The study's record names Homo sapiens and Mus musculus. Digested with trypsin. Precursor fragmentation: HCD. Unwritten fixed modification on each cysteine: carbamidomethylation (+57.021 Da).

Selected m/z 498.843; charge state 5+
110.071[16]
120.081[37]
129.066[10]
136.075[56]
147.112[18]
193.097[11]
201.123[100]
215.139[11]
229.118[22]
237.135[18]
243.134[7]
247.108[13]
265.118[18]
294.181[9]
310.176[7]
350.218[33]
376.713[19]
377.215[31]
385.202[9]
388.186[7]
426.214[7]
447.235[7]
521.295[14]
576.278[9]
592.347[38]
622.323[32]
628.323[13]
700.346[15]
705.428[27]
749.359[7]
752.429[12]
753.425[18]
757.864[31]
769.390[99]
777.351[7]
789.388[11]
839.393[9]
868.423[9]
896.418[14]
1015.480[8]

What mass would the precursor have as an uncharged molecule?
The expression (m/z − 1.00728) × 5 evaluates to 2489.179 Da.

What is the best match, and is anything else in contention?
* VHLFMAGGYDDRIPENVEHYK, almost certain

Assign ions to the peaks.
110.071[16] Imm-H
120.081[37] Imm-F
129.066[10] ?
136.075[56] Imm-Y
147.112[18] y_1
193.097[11] ?
201.123[100] ?
215.139[11] ?
229.118[22] ?
237.135[18] b_2
243.134[7] ?
247.108[13] ?
265.118[18] ?
294.181[9] ?
310.176[7] y_2
350.218[33] b_3
376.713[19] ?
377.215[31] ?
385.202[9] ?
388.186[7] ?
426.214[7] ?
447.235[7] y_3
521.295[14] ?
576.278[9] y_4
592.347[38] ?
622.323[32] ?
628.323[13] b_5
700.346[15] y_11^2
705.428[27] ?
749.359[7] y_12-NH3^2
752.429[12] ?
753.425[18] ?
757.864[31] y_12^2
769.390[99] ?
777.351[7] ?
789.388[11] y_6
839.393[9] y_13^2
868.423[9] ?
896.418[14] y_15^2
1015.480[8] y_8

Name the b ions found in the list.
b2, b3 and b5.

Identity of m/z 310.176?
It is y_2 at m/z 310.176: the last 2 residues (YK), charge 1+.

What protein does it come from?
Alpha-1,3/1,6-mannosyltransferase ALG2 (Alg2, Q9DBE8, Mus musculus), residues 262 to 282.